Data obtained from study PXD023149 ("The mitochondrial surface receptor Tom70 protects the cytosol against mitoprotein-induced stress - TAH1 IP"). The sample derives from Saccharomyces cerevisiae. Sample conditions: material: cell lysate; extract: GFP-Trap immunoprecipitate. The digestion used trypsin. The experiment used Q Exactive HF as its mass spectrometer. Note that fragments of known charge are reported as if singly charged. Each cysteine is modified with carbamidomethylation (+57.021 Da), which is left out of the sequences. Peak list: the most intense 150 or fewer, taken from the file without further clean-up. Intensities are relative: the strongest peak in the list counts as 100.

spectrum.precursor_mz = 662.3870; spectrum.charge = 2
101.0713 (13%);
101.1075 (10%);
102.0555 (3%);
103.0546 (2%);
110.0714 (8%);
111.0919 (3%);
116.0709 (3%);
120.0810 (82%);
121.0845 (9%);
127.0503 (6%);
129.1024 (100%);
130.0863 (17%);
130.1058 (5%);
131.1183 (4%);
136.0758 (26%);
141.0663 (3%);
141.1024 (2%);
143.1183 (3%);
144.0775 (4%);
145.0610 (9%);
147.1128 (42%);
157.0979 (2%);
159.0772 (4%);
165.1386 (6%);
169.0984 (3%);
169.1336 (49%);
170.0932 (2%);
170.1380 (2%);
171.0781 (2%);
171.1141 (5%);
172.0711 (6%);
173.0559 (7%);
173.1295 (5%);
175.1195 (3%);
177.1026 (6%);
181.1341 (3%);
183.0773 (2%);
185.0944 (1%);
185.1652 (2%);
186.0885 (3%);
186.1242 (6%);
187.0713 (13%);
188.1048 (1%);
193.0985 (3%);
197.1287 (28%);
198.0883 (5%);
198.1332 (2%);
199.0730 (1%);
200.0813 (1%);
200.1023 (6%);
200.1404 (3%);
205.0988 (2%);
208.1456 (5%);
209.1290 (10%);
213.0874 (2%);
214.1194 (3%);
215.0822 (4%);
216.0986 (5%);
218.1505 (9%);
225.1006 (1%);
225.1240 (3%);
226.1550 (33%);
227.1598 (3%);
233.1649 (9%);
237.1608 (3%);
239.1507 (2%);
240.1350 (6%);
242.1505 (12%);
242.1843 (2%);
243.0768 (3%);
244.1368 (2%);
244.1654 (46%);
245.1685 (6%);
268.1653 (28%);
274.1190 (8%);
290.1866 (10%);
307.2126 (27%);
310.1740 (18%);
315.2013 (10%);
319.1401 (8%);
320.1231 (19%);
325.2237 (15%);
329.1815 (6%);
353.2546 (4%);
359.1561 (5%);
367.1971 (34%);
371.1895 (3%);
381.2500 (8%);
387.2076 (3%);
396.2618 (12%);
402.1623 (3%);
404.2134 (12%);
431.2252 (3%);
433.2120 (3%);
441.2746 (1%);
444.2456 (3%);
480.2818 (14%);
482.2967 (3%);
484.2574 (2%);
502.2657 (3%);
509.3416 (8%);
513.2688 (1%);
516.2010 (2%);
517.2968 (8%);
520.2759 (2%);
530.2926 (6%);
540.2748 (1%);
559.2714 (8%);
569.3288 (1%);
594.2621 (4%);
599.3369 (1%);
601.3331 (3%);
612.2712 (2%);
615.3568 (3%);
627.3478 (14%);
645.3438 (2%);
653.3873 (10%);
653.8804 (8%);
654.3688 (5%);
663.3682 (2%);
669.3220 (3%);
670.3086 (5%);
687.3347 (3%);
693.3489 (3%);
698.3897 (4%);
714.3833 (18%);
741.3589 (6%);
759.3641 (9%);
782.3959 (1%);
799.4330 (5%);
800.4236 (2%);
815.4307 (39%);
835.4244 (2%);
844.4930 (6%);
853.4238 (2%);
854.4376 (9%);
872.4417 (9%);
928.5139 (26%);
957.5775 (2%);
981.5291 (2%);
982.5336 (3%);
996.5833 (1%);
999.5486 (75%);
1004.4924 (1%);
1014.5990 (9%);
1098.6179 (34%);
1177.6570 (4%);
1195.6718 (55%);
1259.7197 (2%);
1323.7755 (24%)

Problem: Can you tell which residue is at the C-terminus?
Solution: Lysine, i.e. K.

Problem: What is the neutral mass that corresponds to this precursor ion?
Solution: 1322.759 Da, from (m/z − 1.00728) × 2.

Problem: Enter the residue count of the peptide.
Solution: Length: 12 residues.

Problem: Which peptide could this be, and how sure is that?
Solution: KPVALTSFLGYK
Conf.: secure, 99%
Lower-ranked matches: none

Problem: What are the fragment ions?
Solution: 101.1075 [a1+], 120.0810 [F immonium], 121.0845 [F immonium 13C], 129.1024 [y1-H2O+], 130.0863 [y1-NH3+], 130.1058 [y1-H2O+ 13C], 136.0758 [Y immonium], 143.1183 [internal VA-CO], 147.1128 [y1+], 169.1336 [internal PV-CO], 170.1380 [internal PV-CO 13C], 171.1141 [internal VA], 197.1287 [internal PV], 198.1332 [internal PV 13C], 208.1456 [b2-H2O+], 209.1290 [b2-NH3+], 226.1550 [b2+], 227.1598 [b2+ 13C], 268.1653 [internal PVA], 307.2126 [b3-H2O+], 310.1740 [y2+], 325.2237 [b3+], 367.1971 [y3+], 381.2500 [internal PVAL], 396.2618 [b4+], 480.2818 [y4+], 482.2967 [internal PVALT], 509.3416 [b5+], 569.3288 [internal PVALTS], 627.3478 [y5+], 653.3873 [p-H2O++], 653.8804 [p-NH3++], 714.3833 [y6+], 815.4307 [y7+], 844.4930 [b8+], 928.5139 [y8+], 957.5775 [b9+], 982.5336 [y9-NH3+], 996.5833 [b10-H2O+], 999.5486 [y9+], 1014.5990 [b10+], 1098.6179 [y10+], 1177.6570 [b11+], 1195.6718 [y11+], 1323.7755 [p+]

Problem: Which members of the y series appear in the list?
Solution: y1, y2, y3, y4, y5, y6, y7, y8, y9, y10 and y11.

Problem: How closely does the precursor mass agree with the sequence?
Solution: Error in ppm: -0.3 (calculated m/z 662.3872).